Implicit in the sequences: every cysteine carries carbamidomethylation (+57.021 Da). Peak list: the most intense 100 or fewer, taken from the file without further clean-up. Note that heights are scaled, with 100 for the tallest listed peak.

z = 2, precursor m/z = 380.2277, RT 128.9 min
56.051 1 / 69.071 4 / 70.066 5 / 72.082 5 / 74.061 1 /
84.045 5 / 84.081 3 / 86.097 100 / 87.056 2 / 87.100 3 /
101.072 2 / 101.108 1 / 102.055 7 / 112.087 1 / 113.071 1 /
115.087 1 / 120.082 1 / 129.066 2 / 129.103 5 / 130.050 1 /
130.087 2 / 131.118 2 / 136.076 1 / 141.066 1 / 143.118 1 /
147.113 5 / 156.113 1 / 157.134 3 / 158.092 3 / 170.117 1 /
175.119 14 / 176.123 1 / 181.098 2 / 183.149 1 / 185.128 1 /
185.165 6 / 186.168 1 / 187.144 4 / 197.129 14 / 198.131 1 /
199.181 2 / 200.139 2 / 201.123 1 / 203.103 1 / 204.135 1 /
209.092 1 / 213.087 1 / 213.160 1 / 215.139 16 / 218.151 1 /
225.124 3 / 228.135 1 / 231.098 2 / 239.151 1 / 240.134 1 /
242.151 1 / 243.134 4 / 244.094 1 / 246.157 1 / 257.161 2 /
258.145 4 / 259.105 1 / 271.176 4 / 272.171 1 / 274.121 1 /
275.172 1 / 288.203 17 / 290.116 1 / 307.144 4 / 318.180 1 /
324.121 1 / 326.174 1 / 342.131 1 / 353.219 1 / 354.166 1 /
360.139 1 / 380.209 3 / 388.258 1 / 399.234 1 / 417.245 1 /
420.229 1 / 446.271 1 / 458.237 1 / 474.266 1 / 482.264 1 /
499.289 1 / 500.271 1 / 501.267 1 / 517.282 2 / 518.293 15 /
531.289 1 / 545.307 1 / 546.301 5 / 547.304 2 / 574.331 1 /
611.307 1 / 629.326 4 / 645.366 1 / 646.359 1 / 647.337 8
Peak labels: y1 (147.11) | y2 (204.14) | y3 (318.18) | y4 (417.25) | y5 (545.31) | y6 (646.36) | b2 (215.14) | y1-H2O (129.10) | y1-NH3 (130.09) | y4-H2O (399.23) | y6-NH3 (629.33) | b2-H2O (197.13) | b3-NH3 (326.17) | a2 (187.14) | internal QV-CO (200.14) | internal QV (228.14) | V immonium (72.08) | T immonium (74.06) | Q-NH3 immonium (84.05) | K-NH3 immonium (84.08) | L/I immonium (86.10) | N immonium (87.06) | Q immonium (101.07) | K immonium (101.11) | L/I immonium 13C (87.10) | b2-H2O 13C (198.13)
Likeliest peptide: LTQVNGK
Confidence: 0.70
Other candidates: something else 0.30
Neutral mass: 758.441 Da

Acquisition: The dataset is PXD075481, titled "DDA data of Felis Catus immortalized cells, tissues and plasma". In terms of species, the sample is from Felis catus. The sample: material: brain tissue; health: healthy. Digestion of the proteins employed trypsin. Setup: Q Exactive HF, HCD.